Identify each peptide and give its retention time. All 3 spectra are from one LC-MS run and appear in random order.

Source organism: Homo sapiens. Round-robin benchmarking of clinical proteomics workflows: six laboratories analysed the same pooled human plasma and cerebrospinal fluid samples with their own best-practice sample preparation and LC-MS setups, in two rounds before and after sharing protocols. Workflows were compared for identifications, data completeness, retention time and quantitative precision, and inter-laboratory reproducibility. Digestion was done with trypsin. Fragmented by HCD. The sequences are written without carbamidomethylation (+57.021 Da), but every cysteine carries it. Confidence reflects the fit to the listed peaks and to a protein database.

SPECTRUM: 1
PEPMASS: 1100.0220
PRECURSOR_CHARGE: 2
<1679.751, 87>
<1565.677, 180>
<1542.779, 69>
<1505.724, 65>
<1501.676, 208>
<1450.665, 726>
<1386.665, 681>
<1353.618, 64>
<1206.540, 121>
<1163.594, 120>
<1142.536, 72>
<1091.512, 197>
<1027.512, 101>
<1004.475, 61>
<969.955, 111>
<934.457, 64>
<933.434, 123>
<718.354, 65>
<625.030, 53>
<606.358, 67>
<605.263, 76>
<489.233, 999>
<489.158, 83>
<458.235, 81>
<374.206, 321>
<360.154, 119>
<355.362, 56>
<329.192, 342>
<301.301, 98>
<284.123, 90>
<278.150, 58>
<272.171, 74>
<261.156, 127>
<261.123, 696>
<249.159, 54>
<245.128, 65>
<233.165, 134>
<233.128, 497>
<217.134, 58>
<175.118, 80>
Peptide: LFPYLDPFDSASQLM[Oxidation]EPGR, 99%
Fragment assignments: 175.118 [y1]; 233.165 [a2]; 261.156 [b2]; 284.123 [int. EPG]; 329.192 [y3]; 360.154 [int. DPF]; 374.206 [int. PYL]; 458.235 [y4]; 489.233 [int. PYLD]; 605.263 [y5]; 718.354 [y6]; 933.434 [y8]; 969.955 [y17 2+]; 1004.475 [y9]; 1027.512 [y10-CH4SO]; 1091.512 [y10]; 1142.536 [y11-CH4SO]; 1206.540 [y11]; 1353.618 [b12]; 1386.665 [y13-CH4SO]; 1450.665 [y13]; 1565.677 [y14]
Eluted at 98.8 min

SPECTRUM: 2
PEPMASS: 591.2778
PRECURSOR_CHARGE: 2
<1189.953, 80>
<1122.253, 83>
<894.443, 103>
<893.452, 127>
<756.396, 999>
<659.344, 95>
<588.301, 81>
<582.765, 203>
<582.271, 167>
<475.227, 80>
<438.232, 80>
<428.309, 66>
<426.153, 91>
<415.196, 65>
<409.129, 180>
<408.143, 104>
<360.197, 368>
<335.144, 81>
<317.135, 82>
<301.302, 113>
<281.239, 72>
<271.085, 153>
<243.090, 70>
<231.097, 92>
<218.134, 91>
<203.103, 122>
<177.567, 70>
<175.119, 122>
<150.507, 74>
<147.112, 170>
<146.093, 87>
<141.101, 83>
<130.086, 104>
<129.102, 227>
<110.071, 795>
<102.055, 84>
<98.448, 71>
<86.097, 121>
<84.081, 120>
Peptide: QCHPALDGQR, 99%
Fragment assignments: 86.097 [immonium L/I]; 110.071 [immonium H]; 175.119 [y1]; 271.085 [b2-H2O]; 360.197 [y3]; 408.143 [b3-H2O]; 409.129 [b3-NH3]; 426.153 [b3]; 475.227 [y4]; 582.271 [precursor-H2O 2+]; 582.765 [precursor-NH3 2+]; 588.301 [y5]; 659.344 [y6]; 756.396 [y7]; 893.452 [y8]
Eluted at 19.5 min

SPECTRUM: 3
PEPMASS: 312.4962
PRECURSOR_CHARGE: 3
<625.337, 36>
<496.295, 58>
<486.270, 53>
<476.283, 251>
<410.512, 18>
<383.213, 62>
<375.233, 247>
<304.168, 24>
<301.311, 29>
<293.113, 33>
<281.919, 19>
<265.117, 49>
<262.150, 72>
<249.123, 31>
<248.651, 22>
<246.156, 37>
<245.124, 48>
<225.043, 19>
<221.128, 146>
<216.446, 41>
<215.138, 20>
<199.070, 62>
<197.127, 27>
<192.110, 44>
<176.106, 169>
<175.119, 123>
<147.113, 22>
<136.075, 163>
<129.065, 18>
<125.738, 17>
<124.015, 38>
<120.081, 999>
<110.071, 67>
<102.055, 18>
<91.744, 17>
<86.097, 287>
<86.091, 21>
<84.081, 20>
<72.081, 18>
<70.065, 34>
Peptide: FYEIHAR, 99%
Fragment assignments: 86.097 [immonium L/I]; 102.055 [immonium E]; 110.071 [immonium H]; 120.081 [immonium F]; 136.075 [immonium Y]; 175.119 [y1]; 192.110 [y3 2+]; 246.156 [y2]; 248.651 [y4 2+]; 265.117 [int. YE-CO]; 293.113 [int. YE]; 304.168 [y5-H2O 2+]; 383.213 [y3]; 496.295 [y4]; 625.337 [y5]
Eluted at 34.2 min